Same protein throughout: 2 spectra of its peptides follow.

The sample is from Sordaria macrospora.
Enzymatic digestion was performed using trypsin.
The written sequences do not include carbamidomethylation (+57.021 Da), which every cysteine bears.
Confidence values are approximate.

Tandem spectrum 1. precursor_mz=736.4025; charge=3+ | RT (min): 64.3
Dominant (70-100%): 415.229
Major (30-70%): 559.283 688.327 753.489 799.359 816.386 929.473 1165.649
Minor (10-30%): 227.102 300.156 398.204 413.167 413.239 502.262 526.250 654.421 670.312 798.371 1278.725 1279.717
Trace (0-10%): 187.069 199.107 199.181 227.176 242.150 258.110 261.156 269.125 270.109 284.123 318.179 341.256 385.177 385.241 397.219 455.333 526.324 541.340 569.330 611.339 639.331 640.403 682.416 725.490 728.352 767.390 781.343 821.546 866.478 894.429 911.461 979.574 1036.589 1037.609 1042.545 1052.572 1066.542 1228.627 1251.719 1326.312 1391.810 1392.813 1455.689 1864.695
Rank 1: VKIGELLPEGELLQEGSPGNK
How sure: very high, 99%
Assignments:
199.107  int PE-CO
199.181  int LL-CO
227.102  int PE
227.176  int LL
242.150  int LQ
258.110  int QE
261.156  y2
269.125  int PGN
284.123  int PEG
300.156  int IGE
318.179  y3
341.256  b3
397.219  y4-H2O
398.204  y4-NH3
413.167  int PEGE
413.239  int IGEL
415.229  y4
502.262  y5
526.250  int PEGEL
559.283  y6
639.331  int PEGELL
640.403  b6
670.312  y7-H2O
688.327  y7
725.490  a7
753.489  b7
798.371  y8-H2O
799.359  y8-NH3
816.386  y8
911.461  y9-H2O
929.473  y9
979.574  b9
1036.589  b10
1042.545  y10
1165.649  b11
1228.627  y12
1278.725  b12
1279.717  b12 iso1
1391.810  b13

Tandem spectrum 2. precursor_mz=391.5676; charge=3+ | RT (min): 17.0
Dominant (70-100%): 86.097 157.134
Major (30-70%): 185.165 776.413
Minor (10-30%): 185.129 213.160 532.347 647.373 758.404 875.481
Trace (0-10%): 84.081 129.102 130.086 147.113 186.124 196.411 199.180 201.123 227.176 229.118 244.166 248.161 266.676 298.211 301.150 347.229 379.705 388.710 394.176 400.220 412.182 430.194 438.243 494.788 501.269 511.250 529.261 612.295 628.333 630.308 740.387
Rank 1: AIIVEDGKVTK
How sure: very high, 99%
Assignments:
84.081  imm. K-NH3
86.097  imm. L/I
129.102  y1-H2O
130.086  y1-NH3
147.113  y1
157.134  a2
185.129  b2
185.165  int IV-CO
186.124  int GK
199.180  int II-CO
201.123  int VT
213.160  int IV
227.176  int II
229.118  int VE
248.161  y2
266.676  y5²⁺
298.211  b3
301.150  int DGK
347.229  y3
379.705  y7-H2O²⁺
388.710  y7²⁺
400.220  int DGKV
430.194  int EDGK
438.243  y8²⁺
494.788  y9²⁺
532.347  y5
647.373  y6
758.404  y7-H2O
776.413  y7
875.481  y8

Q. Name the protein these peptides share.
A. Thioredoxin domain-containing protein (SMACR_05911, A0A8S9A200).

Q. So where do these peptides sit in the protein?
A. VKIGELLPEGELLQEGSPGNK (31-51), AIIVEDGKVTK (156-166).

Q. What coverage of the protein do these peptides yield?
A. The sequence coverage is 32 of 186 residues, equal to 17%.